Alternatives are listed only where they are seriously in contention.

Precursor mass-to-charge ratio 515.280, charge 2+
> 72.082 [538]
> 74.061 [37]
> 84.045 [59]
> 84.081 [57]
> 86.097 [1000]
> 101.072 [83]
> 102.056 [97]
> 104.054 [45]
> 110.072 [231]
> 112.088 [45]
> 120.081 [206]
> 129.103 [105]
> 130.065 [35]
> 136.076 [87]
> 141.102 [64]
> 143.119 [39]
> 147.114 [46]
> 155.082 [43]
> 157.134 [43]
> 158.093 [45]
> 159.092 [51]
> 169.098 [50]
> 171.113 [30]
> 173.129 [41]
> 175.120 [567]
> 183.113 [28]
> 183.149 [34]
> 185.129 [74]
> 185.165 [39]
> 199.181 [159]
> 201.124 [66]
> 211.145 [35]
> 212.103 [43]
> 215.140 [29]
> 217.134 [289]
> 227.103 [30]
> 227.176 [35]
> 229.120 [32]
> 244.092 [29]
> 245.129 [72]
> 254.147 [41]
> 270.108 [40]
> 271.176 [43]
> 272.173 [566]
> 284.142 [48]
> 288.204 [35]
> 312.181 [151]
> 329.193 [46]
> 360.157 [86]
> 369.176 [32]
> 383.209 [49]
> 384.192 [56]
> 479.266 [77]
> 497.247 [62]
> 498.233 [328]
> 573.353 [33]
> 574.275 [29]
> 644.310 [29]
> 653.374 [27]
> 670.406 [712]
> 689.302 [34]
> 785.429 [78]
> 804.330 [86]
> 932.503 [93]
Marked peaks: 86.097 (Imm-L/I), 670.406 (y5), 175.120 (y1), 72.082 (Imm-V), 498.233 (int. DPWV), 217.134 (a2), 120.081 (Imm-F), 932.503 (y7), 360.157 (b3), 785.429 (y6), 245.129 (b2), 159.092 (Imm-W), 383.209 (int. PWV), 284.142 (int. PW), 112.088 (Imm-R-NH3), 158.093 (y1-NH3), 271.176 (y2-NH3), 288.204 (y2), 573.353 (y4), 653.374 (y5-NH3)
Peptide call: PFDPWVLR
ID confidence: 99%
Lower-ranked matches: none
Mods: none
Formula: C51H72N12O11
Calculated mass: 1028.5444 Da
Explained intensity: 59%
Cleavages seen: 6 of 7
Order taken from the database: W5-V6

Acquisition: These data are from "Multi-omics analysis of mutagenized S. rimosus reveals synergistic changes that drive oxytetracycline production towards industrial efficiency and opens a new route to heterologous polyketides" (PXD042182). The sample material stems from Streptomyces rimosus subsp. rimosus. Sample details: material: cells. Proteins were proteolysed with trypsin. Analysis was carried out on Q Exactive HF. Fragment m/z values are singly charged equivalents where a charge could be assigned, and as recorded otherwise.